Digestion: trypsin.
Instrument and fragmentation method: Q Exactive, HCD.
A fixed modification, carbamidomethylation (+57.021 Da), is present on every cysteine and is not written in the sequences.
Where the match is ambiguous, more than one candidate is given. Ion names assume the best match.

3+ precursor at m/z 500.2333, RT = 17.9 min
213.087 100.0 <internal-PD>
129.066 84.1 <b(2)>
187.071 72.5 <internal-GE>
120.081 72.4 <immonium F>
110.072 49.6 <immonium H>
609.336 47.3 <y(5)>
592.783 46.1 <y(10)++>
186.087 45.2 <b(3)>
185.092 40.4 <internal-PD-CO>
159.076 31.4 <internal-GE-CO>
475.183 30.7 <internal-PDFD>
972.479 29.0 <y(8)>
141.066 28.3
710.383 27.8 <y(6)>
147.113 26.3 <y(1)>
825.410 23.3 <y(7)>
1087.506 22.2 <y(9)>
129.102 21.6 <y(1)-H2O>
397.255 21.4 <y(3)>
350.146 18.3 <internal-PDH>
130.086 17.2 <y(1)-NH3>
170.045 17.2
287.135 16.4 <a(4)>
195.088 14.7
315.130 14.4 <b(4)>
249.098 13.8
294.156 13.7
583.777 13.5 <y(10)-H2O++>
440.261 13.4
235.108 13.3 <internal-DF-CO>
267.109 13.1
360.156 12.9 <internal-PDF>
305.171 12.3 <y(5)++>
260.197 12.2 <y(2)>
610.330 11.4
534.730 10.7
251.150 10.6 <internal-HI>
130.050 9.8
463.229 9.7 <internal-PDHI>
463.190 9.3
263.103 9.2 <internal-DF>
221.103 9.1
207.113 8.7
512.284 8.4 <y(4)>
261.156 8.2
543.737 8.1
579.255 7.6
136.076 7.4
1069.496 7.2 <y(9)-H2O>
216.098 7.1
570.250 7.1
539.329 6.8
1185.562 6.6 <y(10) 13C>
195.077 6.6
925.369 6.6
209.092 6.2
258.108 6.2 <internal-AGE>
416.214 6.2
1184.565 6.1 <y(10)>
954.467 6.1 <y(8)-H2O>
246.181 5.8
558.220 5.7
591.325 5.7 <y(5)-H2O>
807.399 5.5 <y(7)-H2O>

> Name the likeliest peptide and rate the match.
{"GAGEPDFDTPDHIK": "high"}

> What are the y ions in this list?
y1, y2, y3, y4, y5, y6, y7, y8, y9 and y10.

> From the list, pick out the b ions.
b2, b3 and b4.

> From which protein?
Aminotransferase (Cthe_0755, A3DDG1, Acetivibrio thermocellus), residues 36 to 49.

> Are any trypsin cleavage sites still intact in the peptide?
There are none.